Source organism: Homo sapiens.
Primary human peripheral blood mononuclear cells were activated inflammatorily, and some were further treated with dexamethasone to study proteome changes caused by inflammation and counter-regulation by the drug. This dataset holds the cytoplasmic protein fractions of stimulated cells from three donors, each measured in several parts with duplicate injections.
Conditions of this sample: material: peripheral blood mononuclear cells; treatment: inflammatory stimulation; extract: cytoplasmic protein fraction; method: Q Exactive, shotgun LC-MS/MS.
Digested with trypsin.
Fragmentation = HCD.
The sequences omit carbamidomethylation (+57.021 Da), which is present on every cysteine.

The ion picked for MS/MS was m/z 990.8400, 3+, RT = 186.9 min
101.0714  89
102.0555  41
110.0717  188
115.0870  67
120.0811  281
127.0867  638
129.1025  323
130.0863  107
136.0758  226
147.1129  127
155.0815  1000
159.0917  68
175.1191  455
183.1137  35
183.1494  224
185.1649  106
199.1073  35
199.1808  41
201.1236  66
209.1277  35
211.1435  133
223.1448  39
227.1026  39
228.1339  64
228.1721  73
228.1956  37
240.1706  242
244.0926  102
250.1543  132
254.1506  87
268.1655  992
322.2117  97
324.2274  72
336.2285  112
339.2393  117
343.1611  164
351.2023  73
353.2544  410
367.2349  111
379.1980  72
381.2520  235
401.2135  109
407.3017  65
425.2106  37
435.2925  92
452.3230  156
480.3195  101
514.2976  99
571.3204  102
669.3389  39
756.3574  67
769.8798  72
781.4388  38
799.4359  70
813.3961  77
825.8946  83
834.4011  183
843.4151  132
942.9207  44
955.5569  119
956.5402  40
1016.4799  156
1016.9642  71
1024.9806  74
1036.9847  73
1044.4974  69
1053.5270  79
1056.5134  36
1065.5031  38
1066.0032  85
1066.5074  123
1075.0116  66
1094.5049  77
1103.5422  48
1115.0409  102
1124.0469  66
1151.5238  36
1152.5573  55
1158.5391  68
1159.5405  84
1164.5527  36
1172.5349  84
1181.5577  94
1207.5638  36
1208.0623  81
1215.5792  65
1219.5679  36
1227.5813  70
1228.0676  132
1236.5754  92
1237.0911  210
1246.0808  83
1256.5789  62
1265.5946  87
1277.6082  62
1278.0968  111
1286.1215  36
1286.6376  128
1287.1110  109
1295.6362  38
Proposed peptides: {"GPLLVQDVVFTDEMAHFDRERIPER selected as M+1": 0.85}
Formula: C131H205N37O40S; Matched intensity: 65%; Cleavages seen: 13 of 24; Taxon: Homo sapiens; Residues the ladder does not order: G1-P2, F10-D12, E13-D18, E20-R21, P23-E24
Peak labels: imm Q = 101.07, imm E = 102.06, imm H = 110.07, imm F = 120.08, a2 = 127.09, b2 = 155.08, y1 = 175.12, internal-PL-CO = 183.15, internal-PE-CO = 199.11, internal-PL = 211.14, internal-PE = 227.10, internal-VQ = 228.13, a3 = 240.17, internal-QD = 244.09, b3-H2O = 250.15, b3 = 268.17, internal-PLL = 324.23, internal-VQD = 343.16, a4 = 353.25, b4 = 381.25, y3 = 401.21, a5 = 452.32, b5 = 480.32, y4 = 514.30, y10-NH3++ = 669.34, y12-H2O++ = 769.88, y6-H2O = 781.44, y6 = 799.44, y13-H2O++ = 834.40, y13++ = 843.42, y15-NH3++ = 942.92, y7 = 955.56, y16-NH3++ = 1016.48, y16++ = 1024.98, y8-NH3 = 1053.53, y17-H2O++ = 1065.50, y17-NH3++ = 1066.00, y17-NH3++ iso1 = 1066.51, y18-H2O++ = 1115.04, y18++ = 1124.05, y19++ = 1181.56, y20-H2O++ = 1236.58, y20-NH3++ = 1237.09, y21-H2O++ = 1286.12, y21-NH3++ = 1286.64